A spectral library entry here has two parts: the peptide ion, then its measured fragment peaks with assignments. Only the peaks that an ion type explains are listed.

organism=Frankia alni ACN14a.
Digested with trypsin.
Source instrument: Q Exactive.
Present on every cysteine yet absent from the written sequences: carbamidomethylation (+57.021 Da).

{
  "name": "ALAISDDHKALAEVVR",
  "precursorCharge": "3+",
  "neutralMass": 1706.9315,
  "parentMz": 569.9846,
  "peakList": [[157.134,100,"a2"],[175.119,14,"y1"],[185.129,52,"b2"],[200.139,2,"internal-KA"],[201.124,2,"internal-IS"],[225.099,1,"internal-DH-CO"],[253.092,3,"internal-DH"],[256.165,18,"b3"],[266.160,4,"internal-HK"],[274.188,2,"y2"],[318.096,1,"internal-SDD"],[373.256,6,"y3"],[443.281,2,"y8++"],[455.152,4,"internal-SDDH"],[502.299,5,"y4"],[511.810,25,"y9++"],[560.318,2,"y10-H2O++"],[573.336,12,"y5"],[626.833,6,"y11++"],[661.348,7,"y12-H2O++"],[670.352,39,"y12++"],[686.422,14,"y6"],[726.894,22,"y13++"],[753.406,9,"y14-H2O++"],[757.457,42,"y7"],[762.413,59,"y14++"],[818.961,2,"y15++"],[885.554,20,"y8"],[951.493,2,"b9"],[1022.613,4,"y9"],[1339.695,4,"y12"]]
}
Match probability: 99%

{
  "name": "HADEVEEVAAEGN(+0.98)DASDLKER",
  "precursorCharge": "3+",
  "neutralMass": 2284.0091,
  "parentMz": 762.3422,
  "peakList": [[173.092,3,"internal-AE-CO"],[175.119,19,"y1"],[181.108,5,"a2"],[201.086,11,"internal-AE"],[209.103,18,"b2"],[259.092,9,"internal-EE"],[272.122,7,"internal-AAE"],[304.159,10,"y2"],[306.120,3,"b3-H2O"],[324.128,3,"b3"],[341.145,8,"b6++"],[358.158,3,"internal-EVE"],[405.666,21,"b7++"],[409.722,8,"y7++"],[432.256,9,"y3"],[453.170,12,"b4"],[455.201,27,"b8++"],[467.237,10,"y8++"],[490.721,18,"b9++"],[524.246,3,"a5"],[545.340,21,"y4"],[552.241,21,"b5"],[553.254,14,"y10++"],[608.769,7,"y11-H2O++"],[617.780,9,"y11++"],[643.338,3,"y5-NH3"],[653.296,10,"y12++"],[660.367,10,"y5"],[681.283,24,"b6"],[688.813,8,"y13++"],[747.399,23,"y6"],[792.315,3,"b7-H2O"],[810.326,100,"b7"],[818.440,24,"y7"],[891.382,3,"b8-H2O"],[909.394,40,"b8"],[933.467,23,"y8"],[980.430,31,"b9"],[1048.499,14,"y9"],[1051.467,16,"b10"],[1087.494,3,"y10-H2O"],[1105.512,67,"y10"],[1216.539,10,"y11-H2O"],[1234.553,31,"y11"],[1287.586,3,"y12-H2O"],[1305.593,29,"y12"],[1376.639,21,"y13"]]
}
Match probability: 99%

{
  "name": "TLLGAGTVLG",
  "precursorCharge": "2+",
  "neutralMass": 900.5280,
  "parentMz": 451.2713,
  "peakList": [[72.081,23,"imm(V)"],[76.040,1,"y1"],[86.097,100,"imm(L/I)"],[185.165,3,"internal-VL-CO"],[187.144,20,"a2"],[189.123,27,"y2"],[197.129,1,"b2-H2O"],[201.122,1,"internal-TV"],[213.160,2,"internal-VL"],[215.139,13,"b2"],[299.174,1,"internal-LGAG"],[328.224,2,"b3"],[367.235,2,"b4-H2O"],[438.270,3,"b5-H2O"],[456.280,2,"b5"],[495.294,4,"b6-H2O"],[499.292,1,"y6-H2O"],[596.339,12,"b7-H2O"],[614.356,2,"b7"],[695.405,4,"b8-H2O"]]
}
Match probability: 99%

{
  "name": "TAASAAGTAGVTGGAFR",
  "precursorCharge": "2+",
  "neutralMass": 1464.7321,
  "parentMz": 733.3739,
  "peakList": [[145.097,19,"a2"],[159.077,9,"internal-AS"],[173.092,46,"b2"],[175.119,16,"y1"],[212.103,13,"internal-AAS-H2O"],[226.119,7,"b3-H2O"],[230.114,11,"internal-AAS"],[244.129,20,"b3"],[301.150,9,"internal-AASA"],[313.151,30,"b4-H2O"],[331.161,9,"b4"],[384.188,25,"b5-H2O"],[402.200,9,"b5"],[450.249,3,"y4"],[455.224,15,"b6-H2O"],[473.236,5,"b6"],[507.269,12,"y5"],[512.247,7,"b7-H2O"],[602.813,3,"y14-H2O++"],[608.315,29,"y6"],[613.294,5,"b8-H2O"],[684.334,3,"b9-H2O"],[707.385,9,"y7"],[724.372,4,"precursor-H2O++"],[764.405,56,"y8"],[835.442,41,"y9"],[936.491,26,"y10"],[975.502,11,"y11-H2O"],[993.511,100,"y11"],[1046.539,10,"y12-H2O"],[1064.549,66,"y12"],[1135.589,22,"y13"],[1222.619,20,"y14"],[1293.644,7,"y15"]]
}
Match probability: 99%

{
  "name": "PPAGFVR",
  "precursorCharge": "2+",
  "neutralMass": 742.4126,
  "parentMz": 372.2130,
  "peakList": [[70.066,100,"imm(P)"],[72.082,31,"imm(V)"],[112.088,3,"imm(R-NH3)"],[120.081,8,"imm(F)"],[158.093,6,"y1-NH3"],[175.119,36,"y1"],[177.102,3,"b2-H2O"],[226.119,2,"internal-PAG"],[257.161,3,"y2-NH3"],[323.687,44,"y6++"],[478.279,17,"y4"],[549.315,28,"y5"],[646.367,32,"y6"]]
}
Match probability: 95%